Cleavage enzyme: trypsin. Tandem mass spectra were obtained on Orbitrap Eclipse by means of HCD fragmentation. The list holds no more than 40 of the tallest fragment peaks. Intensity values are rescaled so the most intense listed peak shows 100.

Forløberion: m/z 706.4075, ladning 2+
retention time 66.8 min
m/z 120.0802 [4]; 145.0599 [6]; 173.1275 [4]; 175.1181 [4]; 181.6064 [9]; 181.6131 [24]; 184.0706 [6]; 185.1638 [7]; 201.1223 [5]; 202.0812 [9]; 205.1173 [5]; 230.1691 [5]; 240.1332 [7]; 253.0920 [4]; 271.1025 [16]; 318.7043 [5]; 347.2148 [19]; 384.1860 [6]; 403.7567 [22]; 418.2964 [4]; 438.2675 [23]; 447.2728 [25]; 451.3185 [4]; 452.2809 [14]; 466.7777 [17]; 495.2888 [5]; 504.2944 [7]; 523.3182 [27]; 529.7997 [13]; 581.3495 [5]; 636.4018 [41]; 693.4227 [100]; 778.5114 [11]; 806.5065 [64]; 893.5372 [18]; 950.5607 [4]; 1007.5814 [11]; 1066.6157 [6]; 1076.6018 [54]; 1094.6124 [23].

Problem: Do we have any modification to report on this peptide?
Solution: Yes. What should be reported: a TMTpro tag on the N-terminus.

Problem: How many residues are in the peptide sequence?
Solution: 12 amino acid residues.

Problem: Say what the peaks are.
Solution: 120.0802 (immonium F), 145.0599 (SG internal), 173.1275 (LS-CO internal), 184.0706 (SGG-H2O internal), 201.1223 (LS internal), 202.0812 (SGG internal), 205.1173 (y2+), 452.2809 (b1+), 523.3182 (b2+), 636.4018 (b3+), 693.4227 (b4+), 778.5114 (a5+), 806.5065 (b5+), 893.5372 (b6+), 950.5607 (b7+), 1007.5814 (b8+), 1066.6157 (a9+), 1076.6018 (b9-H2O+), 1094.6124 (b9+)

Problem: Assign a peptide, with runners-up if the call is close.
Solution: (tmtpro)-FALGLSGGSLVS
How sure: 0.99
Other candidates: none in contention

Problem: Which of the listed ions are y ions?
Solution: y2.

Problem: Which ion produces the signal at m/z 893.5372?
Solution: Peak m/z 893.5372 -> b6+: the first 6 residues (FALGLS), charge 1+.

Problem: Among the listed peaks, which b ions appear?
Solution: b1, b2, b3, b4, b5, b6, b7, b8 and b9.